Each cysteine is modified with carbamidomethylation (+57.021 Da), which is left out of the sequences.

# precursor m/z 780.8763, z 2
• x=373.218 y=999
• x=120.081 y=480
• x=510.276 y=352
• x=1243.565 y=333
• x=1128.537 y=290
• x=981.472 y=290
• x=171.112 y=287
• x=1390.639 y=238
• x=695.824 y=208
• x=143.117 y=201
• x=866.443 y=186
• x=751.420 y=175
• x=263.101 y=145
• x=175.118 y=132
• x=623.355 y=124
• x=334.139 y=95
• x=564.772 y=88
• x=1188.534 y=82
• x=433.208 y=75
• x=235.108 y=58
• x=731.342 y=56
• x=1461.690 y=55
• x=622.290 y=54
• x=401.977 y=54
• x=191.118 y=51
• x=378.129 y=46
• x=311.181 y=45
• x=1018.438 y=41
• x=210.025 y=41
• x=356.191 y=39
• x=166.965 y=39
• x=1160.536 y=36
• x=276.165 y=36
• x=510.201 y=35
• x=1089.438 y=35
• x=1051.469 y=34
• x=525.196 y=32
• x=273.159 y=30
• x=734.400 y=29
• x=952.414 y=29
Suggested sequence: VAFDFDDQLHPTR, 99%
Chemical formula: C70H101N19O22
Calculated mass: 1559.7369 Da
Error: +0.8 ppm
Intensity explained: 93%
Bond coverage: 12 of 12
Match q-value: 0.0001
Residues the ladder does not order: none
Peak assignments:
  175.118 y1
  276.165 y2
  373.218 y3
  510.276 y4
  623.355 y5
  751.420 y6
  866.443 y7
  981.472 y8
  1128.537 y9
  564.772 y9++
  1243.565 y10
  622.290 y10++
  1390.639 y11
  695.824 y11++
  1461.690 y12
  731.342 y12++
  171.112 b2
  433.208 b4
  1051.469 b9
  1188.534 b10
  356.191 y3-NH3
  734.400 y6-NH3
  143.117 a2
  1160.536 a10
  235.108 internal FD-CO
  263.101 internal FD
  334.139 internal AFD
  378.129 internal DFD
  525.196 internal FDFD
  120.081 immonium F

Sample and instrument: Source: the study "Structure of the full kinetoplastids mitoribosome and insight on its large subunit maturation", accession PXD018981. The study covers Leishmania tarentolae and Trypanosoma cruzi cruzi. Enzyme used for proteolysis: trypsin. The instrument was Q Exactive.